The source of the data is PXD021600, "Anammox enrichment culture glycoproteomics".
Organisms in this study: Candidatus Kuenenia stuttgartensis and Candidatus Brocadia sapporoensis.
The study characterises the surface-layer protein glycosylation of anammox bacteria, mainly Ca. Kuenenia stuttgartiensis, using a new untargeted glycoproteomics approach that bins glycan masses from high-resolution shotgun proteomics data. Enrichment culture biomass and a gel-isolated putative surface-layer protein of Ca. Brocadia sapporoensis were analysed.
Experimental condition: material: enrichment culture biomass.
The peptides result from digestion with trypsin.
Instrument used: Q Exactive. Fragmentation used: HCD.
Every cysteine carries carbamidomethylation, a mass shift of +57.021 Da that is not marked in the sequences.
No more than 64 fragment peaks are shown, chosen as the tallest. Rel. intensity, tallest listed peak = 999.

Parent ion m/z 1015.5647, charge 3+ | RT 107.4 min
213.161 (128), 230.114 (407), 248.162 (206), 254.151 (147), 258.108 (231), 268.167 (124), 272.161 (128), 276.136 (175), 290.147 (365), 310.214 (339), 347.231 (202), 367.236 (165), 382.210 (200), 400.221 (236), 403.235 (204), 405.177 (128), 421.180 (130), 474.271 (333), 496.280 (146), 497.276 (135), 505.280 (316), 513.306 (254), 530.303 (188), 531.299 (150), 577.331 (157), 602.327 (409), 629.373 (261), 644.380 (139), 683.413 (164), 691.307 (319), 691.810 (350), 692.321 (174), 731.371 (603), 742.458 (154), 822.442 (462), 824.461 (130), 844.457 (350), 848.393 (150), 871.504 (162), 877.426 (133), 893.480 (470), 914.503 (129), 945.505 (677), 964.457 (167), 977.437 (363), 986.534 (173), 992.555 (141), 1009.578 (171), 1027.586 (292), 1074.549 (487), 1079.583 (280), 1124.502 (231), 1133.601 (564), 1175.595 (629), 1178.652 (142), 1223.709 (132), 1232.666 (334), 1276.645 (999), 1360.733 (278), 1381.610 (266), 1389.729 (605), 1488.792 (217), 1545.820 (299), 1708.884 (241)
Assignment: GITQIGLSSGIPVIYGVITTETLEQAIDR
Estimated confidence: 0.99
Lower-ranked matches: none in contention
Modifications: none
Chemical formula: C135H226N34O45
Calculated monoisotopic mass: 3043.6441 Da
Error: +9.2 ppm
Explained intensity: 59%
Protein: 6,7-dimethyl-8-ribityllumazine synthase (ribH, Q1PUX0)
Protein positions: 100-128
Neutral mass: 3043.672 Da
Annotation: 290.147 [y2] | 403.235 [y3] | 474.271 [y4] | 602.327 [y5] | 731.371 [y6] | 844.457 [y7] | 945.505 [y8] | 1074.549 [y9] | 1175.595 [y10] | 1276.645 [y11] | 1389.729 [y12] | 1488.792 [y13] | 1545.820 [y14] | 1708.884 [y15] | 272.161 [b3] | 400.221 [b4] | 513.306 [b5] | 683.413 [b7] | 914.503 [b10] | 1027.586 [b11] | 1223.709 [b13] | 254.151 [b3-H2O] | 382.210 [b4-H2O] | 496.280 [b5-NH3] | 1009.578 [b11-H2O] | 213.161 [internal-VI] | 230.114 [internal-TQ] | 258.108 [internal-EQ] | 268.167 [internal-GIP] | 310.214 [internal-IPV] | 367.236 [internal-GIPV] | 530.303 [internal-PVIYG] | 629.373 [internal-PVIYGV]